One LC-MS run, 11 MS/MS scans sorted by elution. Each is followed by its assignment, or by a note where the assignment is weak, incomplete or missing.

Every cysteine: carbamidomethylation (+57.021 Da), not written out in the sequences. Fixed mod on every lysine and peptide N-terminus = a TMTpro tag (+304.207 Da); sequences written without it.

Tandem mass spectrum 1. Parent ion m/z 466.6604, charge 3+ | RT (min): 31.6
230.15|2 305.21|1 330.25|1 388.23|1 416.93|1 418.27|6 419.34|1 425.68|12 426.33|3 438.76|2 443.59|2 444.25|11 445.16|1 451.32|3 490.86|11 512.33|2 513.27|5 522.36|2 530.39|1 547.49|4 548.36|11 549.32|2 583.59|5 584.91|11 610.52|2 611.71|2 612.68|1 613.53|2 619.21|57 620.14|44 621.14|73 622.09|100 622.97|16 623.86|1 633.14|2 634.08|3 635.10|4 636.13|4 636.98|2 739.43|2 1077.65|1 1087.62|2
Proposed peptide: none found
Observed mass: 1396.959 Da

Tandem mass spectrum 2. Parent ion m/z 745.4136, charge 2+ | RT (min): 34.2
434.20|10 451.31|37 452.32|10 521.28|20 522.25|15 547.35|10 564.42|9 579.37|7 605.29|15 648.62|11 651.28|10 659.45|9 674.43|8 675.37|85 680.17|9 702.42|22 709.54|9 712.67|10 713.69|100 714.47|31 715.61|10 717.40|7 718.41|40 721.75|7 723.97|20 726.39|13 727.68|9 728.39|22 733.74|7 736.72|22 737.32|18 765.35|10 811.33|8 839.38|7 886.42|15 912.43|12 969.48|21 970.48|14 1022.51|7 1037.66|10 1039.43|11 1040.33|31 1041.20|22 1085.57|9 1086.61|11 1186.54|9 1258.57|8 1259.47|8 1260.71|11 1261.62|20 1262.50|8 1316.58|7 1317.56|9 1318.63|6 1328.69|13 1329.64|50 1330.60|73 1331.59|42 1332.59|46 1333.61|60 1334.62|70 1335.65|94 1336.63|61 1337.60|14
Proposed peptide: TDSACSLK 90%
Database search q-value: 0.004; Source protein: Nesprin-1 (SYNE1, Q8NF91); Observed mass: 1488.813 Da
Matched peaks: {"451.31": "y1", "736.72": "prec-H2O^2+", "969.48": "y6", "521.28": "b2", "970.48": "y6 M+1", "1039.43": "b7", "452.32": "y1 M+1", "434.20": "y1-NH3", "651.28": "y3", "547.35": "y2-NH3", "564.42": "y2", "811.33": "y4", "1022.51": "b7-NH3", "839.38": "b5"}

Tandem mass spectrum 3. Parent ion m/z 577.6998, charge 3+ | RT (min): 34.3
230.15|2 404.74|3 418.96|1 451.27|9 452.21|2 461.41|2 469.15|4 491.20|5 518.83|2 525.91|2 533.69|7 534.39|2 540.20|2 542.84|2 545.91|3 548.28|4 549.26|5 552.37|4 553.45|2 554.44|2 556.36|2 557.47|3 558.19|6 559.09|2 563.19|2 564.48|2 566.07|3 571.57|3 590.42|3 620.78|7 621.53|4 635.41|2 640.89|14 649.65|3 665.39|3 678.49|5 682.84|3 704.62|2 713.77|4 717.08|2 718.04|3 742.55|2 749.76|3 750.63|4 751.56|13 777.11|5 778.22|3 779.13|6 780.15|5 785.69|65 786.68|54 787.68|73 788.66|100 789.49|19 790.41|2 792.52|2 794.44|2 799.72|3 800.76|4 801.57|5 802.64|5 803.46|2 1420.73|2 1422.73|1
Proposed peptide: AKEEITK 90%
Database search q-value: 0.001; Source protein: Ubiquitin conjugation factor E4 A (UBE4A, Q14139); Observed mass: 1730.078 Da
Matched peaks: {"640.89": "b6^2+", "451.27": "y1", "678.49": "y6^2+", "552.37": "y2", "590.42": "b5^2+", "404.74": "b2^2+", "665.39": "y3", "452.21": "y1 M+1", "553.45": "y2 M+1", "794.44": "y4"}

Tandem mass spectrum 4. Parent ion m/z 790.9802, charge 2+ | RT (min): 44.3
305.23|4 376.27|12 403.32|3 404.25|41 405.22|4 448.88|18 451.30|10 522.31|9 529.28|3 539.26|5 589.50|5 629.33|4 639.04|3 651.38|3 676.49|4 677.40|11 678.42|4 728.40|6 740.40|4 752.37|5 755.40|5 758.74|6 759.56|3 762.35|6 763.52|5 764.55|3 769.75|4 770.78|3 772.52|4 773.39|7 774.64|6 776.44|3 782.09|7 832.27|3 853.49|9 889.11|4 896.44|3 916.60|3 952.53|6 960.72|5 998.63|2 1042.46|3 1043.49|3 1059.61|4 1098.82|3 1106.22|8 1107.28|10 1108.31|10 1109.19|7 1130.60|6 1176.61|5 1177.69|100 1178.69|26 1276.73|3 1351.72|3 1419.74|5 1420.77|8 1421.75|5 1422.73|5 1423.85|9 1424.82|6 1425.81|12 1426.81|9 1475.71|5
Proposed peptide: VPQVTTEAK 99%
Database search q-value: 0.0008; Source protein: Cell cycle exit and neuronal differentiation protein 1 (CEND1, Q8N111); Observed mass: 1579.946 Da
Matched peaks: {"1177.69": "y8", "404.25": "b1", "1178.69": "y8 M+1", "376.27": "a1", "451.30": "y1", "522.31": "y2", "853.49": "y5", "782.09": "prec-H2O^2+", "952.53": "y6", "728.40": "b4", "1130.60": "b8", "752.37": "y4", "589.50": "y8^2+", "1059.61": "b7", "405.22": "b1 M+1", "629.33": "b3", "651.38": "y3", "1042.46": "b7-NH3"}

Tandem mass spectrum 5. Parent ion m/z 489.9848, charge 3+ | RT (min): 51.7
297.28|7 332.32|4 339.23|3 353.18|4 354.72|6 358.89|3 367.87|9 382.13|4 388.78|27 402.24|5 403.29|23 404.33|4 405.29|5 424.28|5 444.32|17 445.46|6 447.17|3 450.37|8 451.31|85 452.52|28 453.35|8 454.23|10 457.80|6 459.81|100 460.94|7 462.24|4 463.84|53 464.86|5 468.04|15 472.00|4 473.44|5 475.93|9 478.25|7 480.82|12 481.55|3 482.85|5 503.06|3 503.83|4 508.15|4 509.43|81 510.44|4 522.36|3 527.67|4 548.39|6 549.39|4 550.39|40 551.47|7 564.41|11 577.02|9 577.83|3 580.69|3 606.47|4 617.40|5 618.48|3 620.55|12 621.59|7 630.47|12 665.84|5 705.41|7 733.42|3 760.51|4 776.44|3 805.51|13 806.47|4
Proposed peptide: TLSQAIVK 98%
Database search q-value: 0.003; Source protein: U2 snRNP-associated SURP motif-containing protein (U2SURP, O15042); Observed mass: 1466.933 Da
Matched peaks: {"459.81": "b6^2+", "451.31": "y1", "509.43": "b7^2+", "550.39": "y2", "403.29": "b5^2+", "805.51": "b5", "367.87": "y4^2+ or b4^2+", "551.47": "y2 M+1", "606.47": "b3", "806.47": "b5 M+1"}

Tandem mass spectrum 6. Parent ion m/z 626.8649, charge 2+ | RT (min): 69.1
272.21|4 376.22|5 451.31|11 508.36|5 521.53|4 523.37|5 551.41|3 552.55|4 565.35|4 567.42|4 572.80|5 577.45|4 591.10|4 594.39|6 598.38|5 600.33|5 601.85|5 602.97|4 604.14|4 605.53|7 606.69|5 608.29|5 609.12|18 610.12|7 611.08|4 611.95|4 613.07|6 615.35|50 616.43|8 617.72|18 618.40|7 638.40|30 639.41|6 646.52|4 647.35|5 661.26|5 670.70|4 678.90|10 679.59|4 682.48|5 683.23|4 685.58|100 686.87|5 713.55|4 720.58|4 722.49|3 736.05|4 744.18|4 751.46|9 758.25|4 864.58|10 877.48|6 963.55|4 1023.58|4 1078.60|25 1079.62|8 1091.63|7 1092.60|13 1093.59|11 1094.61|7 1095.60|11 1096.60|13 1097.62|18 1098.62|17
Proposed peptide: unidentified
Observed mass: 1251.715 Da

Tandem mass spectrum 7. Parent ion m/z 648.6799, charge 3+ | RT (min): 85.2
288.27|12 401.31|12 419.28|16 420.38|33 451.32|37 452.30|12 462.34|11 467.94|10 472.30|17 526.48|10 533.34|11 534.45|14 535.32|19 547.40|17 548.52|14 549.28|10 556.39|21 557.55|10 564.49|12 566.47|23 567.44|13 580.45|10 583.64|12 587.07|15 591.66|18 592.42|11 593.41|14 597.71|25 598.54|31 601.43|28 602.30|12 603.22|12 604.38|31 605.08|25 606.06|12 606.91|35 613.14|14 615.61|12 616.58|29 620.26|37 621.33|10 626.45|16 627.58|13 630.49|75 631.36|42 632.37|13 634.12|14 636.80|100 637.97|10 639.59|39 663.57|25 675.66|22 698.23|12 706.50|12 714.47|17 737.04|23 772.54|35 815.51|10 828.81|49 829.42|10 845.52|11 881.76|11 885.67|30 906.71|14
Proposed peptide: DGFTSESTTLEALLR 90%
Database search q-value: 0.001; Source protein: Zinc finger protein DPF3 (DPF3, Q92784); Observed mass: 1943.018 Da
Matched peaks: {"828.81": "b13^2+", "606.91": "b9-H2O^2+", "772.54": "b12^2+", "420.38": "b1", "885.67": "b14^2+", "601.43": "y5", "737.04": "b11^2+", "472.30": "y4", "714.47": "y6", "401.31": "y3", "288.27": "y2", "602.30": "y5 M+1", "815.51": "y7"}

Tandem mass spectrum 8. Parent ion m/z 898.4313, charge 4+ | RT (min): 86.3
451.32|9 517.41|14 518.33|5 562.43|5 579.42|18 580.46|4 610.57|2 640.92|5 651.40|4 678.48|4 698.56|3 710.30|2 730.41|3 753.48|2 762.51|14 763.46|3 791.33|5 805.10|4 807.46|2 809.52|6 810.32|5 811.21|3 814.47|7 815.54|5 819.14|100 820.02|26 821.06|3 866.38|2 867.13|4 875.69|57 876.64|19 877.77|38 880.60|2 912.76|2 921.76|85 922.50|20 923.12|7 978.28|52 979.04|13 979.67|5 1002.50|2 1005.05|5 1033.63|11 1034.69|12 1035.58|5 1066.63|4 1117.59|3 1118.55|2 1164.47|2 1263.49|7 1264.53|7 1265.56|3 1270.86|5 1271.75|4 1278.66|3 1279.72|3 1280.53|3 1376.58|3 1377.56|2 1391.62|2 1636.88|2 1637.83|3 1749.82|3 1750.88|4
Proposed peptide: SQMYSTDYDQILPDCYSWPEEVQK 99%
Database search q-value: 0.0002; Source protein: NADP-dependent malic enzyme (ME1, P48163); Observed mass: 3589.696 Da
Matched peaks: {"819.14": "b11^2+", "921.76": "y12^2+", "875.69": "b12^2+", "978.28": "y13^2+", "579.42": "y2", "762.51": "b10^2+", "517.41": "y6^2+", "1034.69": "y14^2+", "1033.63": "y6", "451.32": "y1", "814.47": "b4", "562.43": "y2-NH3", "678.48": "y3", "1750.88": "b12 M+1", "580.46": "y2 M+1", "651.40": "b3", "1749.82": "b12", "1117.59": "b7", "1280.53": "b8", "610.57": "y7^2+", "807.46": "y4", "1118.55": "b7 M+1", "1636.88": "b11", "1002.50": "b6"}

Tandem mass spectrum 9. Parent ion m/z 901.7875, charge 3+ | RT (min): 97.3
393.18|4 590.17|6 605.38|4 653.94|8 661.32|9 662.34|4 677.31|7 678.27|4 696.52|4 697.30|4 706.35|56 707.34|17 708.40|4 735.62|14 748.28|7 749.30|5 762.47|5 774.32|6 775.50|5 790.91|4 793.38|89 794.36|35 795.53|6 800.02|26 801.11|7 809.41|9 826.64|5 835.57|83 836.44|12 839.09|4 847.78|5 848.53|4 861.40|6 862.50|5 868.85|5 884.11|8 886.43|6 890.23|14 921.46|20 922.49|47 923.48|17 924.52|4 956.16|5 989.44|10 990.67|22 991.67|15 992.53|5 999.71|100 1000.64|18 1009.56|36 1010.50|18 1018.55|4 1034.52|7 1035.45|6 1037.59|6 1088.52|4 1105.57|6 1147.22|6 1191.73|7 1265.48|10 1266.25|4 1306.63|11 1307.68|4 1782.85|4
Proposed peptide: FEDLLSPAEYEALQSPSEAFR 99%
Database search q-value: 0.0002; Source protein: DNA-directed RNA polymerase I subunit RPA49 (POLR1E, Q9GZS1); Observed mass: 2702.341 Da
Matched peaks: {"999.71": "b15^2+", "793.38": "y7", "835.57": "b12^2+", "706.35": "y6", "922.49": "b5", "1009.56": "b6", "794.36": "y7 M+1", "800.02": "b11^2+", "990.67": "b15-H2O^2+", "921.46": "y8", "1010.50": "b6 M+1", "923.48": "b5 M+1", "707.34": "y6 M+1", "735.62": "b10^2+", "1306.63": "b9", "1265.48": "b20^2+", "809.41": "b4", "653.94": "b9^2+", "1191.73": "b19^2+", "1034.52": "y9", "1105.57": "y10", "1147.22": "b18-H2O^2+", "847.78": "y15^2+", "956.16": "b14^2+", "393.18": "y3", "1307.68": "b9 M+1", "1782.85": "b13"}

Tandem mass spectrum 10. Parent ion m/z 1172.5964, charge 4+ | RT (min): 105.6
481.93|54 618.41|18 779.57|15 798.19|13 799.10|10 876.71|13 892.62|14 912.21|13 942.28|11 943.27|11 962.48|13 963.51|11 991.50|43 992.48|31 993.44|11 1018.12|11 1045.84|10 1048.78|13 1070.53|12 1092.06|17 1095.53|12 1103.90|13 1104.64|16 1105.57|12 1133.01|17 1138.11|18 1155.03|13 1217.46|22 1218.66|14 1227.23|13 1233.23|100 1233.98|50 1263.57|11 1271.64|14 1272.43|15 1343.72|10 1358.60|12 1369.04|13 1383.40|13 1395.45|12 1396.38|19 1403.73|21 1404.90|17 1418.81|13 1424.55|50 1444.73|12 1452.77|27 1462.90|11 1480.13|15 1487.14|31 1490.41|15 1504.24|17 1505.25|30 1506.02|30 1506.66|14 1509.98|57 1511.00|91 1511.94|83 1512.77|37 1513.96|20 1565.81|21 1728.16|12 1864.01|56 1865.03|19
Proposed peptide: LSELEDLLPSRPEVPNIIGETEEVELQEFDSTRGSGGGQR 90%
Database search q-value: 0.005; Source protein: DnaJ homolog subfamily A member 2 (DNAJA2, O60884); Observed mass: 4686.356 Da
Matched peaks: {"1233.23": "y34^3+", "481.93": "y10^2+", "991.50": "b6", "992.48": "b6 M+1", "1505.25": "b39^3+", "1452.77": "y27^2+", "1565.81": "y29^2+", "618.41": "y7", "1104.64": "b7", "779.57": "b11^2+", "892.62": "b13^2+", "912.21": "y17^2+", "798.19": "y15^2+", "962.48": "y10", "1369.04": "b22^2+", "1105.57": "b7 M+1", "942.28": "b14^2+"}

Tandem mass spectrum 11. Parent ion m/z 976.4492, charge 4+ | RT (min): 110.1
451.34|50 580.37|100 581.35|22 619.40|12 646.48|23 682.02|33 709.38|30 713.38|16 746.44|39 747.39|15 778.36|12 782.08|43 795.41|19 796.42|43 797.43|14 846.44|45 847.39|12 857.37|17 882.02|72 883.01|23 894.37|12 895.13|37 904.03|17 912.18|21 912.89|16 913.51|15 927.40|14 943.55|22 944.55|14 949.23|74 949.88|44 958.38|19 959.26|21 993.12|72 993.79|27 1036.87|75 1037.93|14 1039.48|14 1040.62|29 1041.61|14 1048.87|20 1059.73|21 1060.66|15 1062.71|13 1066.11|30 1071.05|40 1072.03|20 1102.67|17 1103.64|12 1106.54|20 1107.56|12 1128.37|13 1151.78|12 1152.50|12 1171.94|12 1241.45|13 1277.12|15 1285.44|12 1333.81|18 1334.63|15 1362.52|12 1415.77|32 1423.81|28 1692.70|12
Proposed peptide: AQQYYFDAAEAEAWMSEQELYM(ox)MSEEK 45%; or AQQYYFDAAEAEAWMSEQELYMM(ox)SEEK 40%
Localization is not certain.
Source protein: Spectrin beta chain, non-erythrocytic 1 (SPTBN1, Q01082); Observed mass: 3901.768 Da
Matched peaks (first sequence): {"580.37": "y2", "882.02": "b13^2+", "451.34": "y1", "846.44": "b12^2+", "796.42": "y4", "782.08": "b11^2+", "1071.05": "y14^2+", "746.44": "b10^2+", "682.02": "b9^2+", "709.38": "y3", "1040.62": "b15^2+", "581.35": "y2 M+1", "1106.54": "y15^2+", "795.41": "b4", "958.38": "b5", "1277.12": "b19^2+", "797.43": "y4 M+1", "927.40": "y5", "619.40": "y7^2+", "1362.52": "b9", "778.36": "b4-NH3 or y4-H2O"}

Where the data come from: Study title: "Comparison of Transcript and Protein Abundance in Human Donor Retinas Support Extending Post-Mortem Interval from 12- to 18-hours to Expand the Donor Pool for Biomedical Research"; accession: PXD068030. Sample source (organism): Homo sapiens. Experimental condition: material: retina (macular punch inferior to fovea); mixed in multiplex: post-mortem interval 12 h and 18 h, 7 donors; fraction: high pH fraction 24% acetonitrile. Peptides were generated by digestion with trypsin. The peptide ions were fragmented by CID; the mass spectrometer was Orbitrap Eclipse. Fragment tolerance: 0.5 m/z.